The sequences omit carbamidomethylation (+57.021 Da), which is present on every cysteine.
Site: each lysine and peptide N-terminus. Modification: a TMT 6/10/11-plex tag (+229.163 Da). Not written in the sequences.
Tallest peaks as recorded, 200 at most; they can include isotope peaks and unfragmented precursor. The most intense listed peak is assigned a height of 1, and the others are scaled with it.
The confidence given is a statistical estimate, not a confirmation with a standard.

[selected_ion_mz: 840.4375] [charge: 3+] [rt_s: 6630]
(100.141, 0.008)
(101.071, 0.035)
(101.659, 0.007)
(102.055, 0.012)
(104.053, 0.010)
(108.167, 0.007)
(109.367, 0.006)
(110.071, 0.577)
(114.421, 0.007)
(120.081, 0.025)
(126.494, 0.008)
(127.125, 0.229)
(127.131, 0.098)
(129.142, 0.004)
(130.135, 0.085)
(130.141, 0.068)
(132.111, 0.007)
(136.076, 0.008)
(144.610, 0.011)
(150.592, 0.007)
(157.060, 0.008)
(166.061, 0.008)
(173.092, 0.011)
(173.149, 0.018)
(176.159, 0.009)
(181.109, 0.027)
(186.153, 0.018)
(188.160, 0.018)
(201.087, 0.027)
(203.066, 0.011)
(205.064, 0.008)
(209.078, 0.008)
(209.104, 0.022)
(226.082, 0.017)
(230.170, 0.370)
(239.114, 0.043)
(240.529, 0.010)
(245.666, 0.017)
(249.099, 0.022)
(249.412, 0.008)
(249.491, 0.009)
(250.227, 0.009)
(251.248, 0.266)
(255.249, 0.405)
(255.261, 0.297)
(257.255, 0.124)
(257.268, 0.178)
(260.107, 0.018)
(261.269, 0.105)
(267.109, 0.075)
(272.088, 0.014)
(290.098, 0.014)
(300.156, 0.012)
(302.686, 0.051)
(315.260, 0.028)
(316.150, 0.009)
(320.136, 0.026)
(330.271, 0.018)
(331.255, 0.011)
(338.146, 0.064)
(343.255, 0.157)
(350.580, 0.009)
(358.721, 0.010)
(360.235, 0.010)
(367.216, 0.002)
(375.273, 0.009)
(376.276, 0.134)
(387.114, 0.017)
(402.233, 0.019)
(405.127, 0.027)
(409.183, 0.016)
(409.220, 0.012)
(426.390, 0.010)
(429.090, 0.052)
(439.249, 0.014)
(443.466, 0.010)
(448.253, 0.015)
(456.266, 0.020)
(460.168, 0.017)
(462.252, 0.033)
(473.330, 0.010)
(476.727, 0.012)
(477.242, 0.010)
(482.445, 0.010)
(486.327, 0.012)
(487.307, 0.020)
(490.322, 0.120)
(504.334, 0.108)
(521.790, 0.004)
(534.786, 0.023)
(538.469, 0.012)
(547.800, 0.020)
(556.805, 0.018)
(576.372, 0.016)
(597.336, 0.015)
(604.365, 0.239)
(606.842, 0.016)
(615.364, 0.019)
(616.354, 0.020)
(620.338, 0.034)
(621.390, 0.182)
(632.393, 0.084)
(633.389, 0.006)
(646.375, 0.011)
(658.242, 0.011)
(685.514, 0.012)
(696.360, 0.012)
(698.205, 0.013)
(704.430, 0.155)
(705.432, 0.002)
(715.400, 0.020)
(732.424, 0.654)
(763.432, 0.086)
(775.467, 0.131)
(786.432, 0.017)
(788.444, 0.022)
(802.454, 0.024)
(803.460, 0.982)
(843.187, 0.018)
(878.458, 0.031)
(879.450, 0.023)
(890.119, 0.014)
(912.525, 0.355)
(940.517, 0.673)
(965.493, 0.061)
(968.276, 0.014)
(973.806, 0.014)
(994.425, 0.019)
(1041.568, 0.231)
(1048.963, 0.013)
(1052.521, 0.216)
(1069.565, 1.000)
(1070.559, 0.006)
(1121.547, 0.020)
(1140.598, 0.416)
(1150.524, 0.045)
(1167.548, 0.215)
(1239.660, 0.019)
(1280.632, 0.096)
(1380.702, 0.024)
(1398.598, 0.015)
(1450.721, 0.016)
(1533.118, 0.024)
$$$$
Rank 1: LFNQAHEAVLN(deam)SSDMQQK
P(correct): 0.99
Other contenders: nothing close
PTMs: deamidation on N11 | Monoisotopic mass: 2518.2892 Da | Mass error: +0.6 ppm | Matched intensity: 76% | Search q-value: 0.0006 | Source protein: glutathione transferase (A0A3Q2FE54) | Residues: 205-222 | Neutral mass: 2518.291 Da | Stretches of unproven order: none
Peak annotations: 1069.565: b7, 803.460: b5, 940.517: b6, 732.424: b4, 110.071: H immonium, 1140.598: b8, 230.170: cleaved tag, 912.525: a6, 604.365: b3, 1041.568: a7, 127.125: reporter ion, 1052.521: y7, 1167.548: y8, 343.255: b1, 704.430: a4, 376.276: y1, 775.467: a5, 490.322: b2, 504.334: y2, 127.131: reporter ion, 1280.632: y9, 763.432: y4, 130.135: reporter ion, 632.393: y3, 267.109: int HE, 130.141: reporter ion, 338.146: int AHE, 965.493: y6, 1150.524: y8-NH3, 239.114: int HE-CO, 101.071: Q immonium, 620.338: b9^2, 462.252: b6-NH3^2, 878.458: y5, 315.260: a1, 181.109: int AH-CO, 201.087: int EA, 405.127: int N(deam)SSD, 320.136: int AHE-H2O, 120.081: F immonium, 249.099: int HE-H2O, 209.104: int AH, 715.400: b4-NH3, 487.307: y2-NH3, 615.364: y3-NH3, 1239.660: b9, 260.107: int MQ, 786.432: b5-NH3, 409.183: int AHEA, 576.372: a3, 290.098: int N(deam)SS, 272.088: int N(deam)SS-H2O, 300.156: int EAV, 486.327: y2-H2O, 102.055: E immonium, 203.066: int N(deam)S, 173.092: int EA-CO, 104.053: M immonium, 316.150: int LN(deam)S, 1070.559: b7 M+1, 129.142: reporter ion, 705.432: a4 M+1

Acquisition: Sample origin: Cyprinodon variegatus. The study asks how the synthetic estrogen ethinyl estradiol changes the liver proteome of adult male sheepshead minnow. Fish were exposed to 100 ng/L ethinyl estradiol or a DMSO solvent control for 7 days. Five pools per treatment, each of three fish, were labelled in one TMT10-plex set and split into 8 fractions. Sample details: run type: fraction series; material: liver; sex: male; TMT mix: 5 ethinyl estradiol 100 ng/L pools and 5 solvent control (DMSO) pools; time: 7 days exposure. The digest was prepared with trypsin. The peptides were measured on LTQ Orbitrap Elite.